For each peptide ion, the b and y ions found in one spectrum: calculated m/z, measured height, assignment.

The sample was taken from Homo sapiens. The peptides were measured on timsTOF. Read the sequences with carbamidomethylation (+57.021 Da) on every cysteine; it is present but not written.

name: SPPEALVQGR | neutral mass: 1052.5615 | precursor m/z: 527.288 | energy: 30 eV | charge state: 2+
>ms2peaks
360.199;1000 "y3"
411.187;941 "b4"
572.352;639 "y5"
643.389;311 "y6"
694.377;479 "b7"
772.431;529 "y7"
822.436;647 "b8"
869.484;647 "y8"

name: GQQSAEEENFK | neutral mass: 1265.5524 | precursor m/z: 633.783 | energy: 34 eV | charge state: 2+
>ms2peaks
294.181;589 "y2"
401.178;603 "b4"
408.224;227 "y3"
537.267;908 "y4"
601.258;560 "b6"
666.309;503 "y5"
795.352;1000 "y6"
866.389;213 "y7"
953.421;518 "y8"
973.386;546 "b9"
1081.480;709 "y9"

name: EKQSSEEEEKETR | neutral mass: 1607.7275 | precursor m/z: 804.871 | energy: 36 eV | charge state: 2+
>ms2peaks
405.209;1000 "y3"
662.347;379 "y5"
1049.475;569 "y8"
1136.507;233 "y9"
1223.539;328 "y10"

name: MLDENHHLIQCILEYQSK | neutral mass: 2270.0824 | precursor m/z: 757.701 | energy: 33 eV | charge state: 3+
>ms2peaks
362.203;355 "y3"
384.200;848 "y6²⁺"
495.727;739 "b8²⁺"
525.267;283 "y4"
641.329;1000 "y10²⁺"
654.309;442 "y5"
696.313;630 "b11²⁺"
752.855;507 "b12²⁺"
767.393;413 "y6"
880.477;420 "y7"
956.473;464 "y15²⁺"
1013.986;507 "y16²⁺"
1040.508;145 "y8"
1070.528;362 "y17²⁺"
1103.530;145 "b9"

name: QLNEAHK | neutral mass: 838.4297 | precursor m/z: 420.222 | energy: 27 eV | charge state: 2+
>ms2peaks
284.172;843 "y2"
355.209;480 "y3"
484.251;206 "y4"
485.235;471 "b4"
598.294;1000 "y5"
693.331;598 "b6"
711.378;569 "y6"

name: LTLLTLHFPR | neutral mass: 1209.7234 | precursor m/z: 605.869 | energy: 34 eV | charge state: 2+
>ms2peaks
215.139;329 "b2"
272.172;359 "y2"
328.223;212 "b3"
419.240;347 "y3"
441.307;300 "b4"
542.355;447 "b5"
556.299;171 "y4"
655.439;424 "b6"
669.383;506 "y5"
770.431;406 "y6"
792.498;400 "b7"
883.515;565 "y7"
939.566;1000 "b8"
996.599;447 "y8"
1097.647;124 "y9"

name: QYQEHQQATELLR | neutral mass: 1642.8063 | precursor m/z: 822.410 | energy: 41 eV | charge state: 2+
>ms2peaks
288.203;466 "y2"
401.287;412 "y3"
420.188;718 "b3"
530.330;336 "y4"
631.377;76 "y5"
686.289;1000 "b5"
814.348;489 "b6"
830.473;412 "y7"
958.532;275 "y8"
1224.633;351 "y10"

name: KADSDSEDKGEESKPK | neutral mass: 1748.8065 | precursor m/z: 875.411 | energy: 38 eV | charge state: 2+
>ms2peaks
517.225;962 "b5"
774.399;196 "y7"
848.327;1000 "b8"
902.494;523 "y8"
976.422;533 "b9"
1017.521;346 "y9"